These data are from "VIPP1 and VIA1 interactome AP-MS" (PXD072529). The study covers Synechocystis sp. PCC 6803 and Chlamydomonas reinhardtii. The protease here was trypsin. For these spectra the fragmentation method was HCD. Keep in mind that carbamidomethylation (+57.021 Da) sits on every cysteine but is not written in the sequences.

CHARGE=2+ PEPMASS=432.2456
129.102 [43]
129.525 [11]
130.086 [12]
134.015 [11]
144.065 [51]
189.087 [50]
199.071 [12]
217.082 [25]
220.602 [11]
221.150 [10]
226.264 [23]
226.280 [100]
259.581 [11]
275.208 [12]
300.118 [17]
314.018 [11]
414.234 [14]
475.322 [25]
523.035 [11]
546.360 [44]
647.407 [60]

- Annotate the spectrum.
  {"y1-H2O": 129.102, "y1-NH3": 130.086, "a2": 189.087, "b2-H2O": 199.071, "b2": 217.082, "y2": 275.208, "b3-H2O": 300.118, "y4": 475.322, "y5": 546.360, "y6": 647.407}

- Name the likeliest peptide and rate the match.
  DTTASLKK - 99%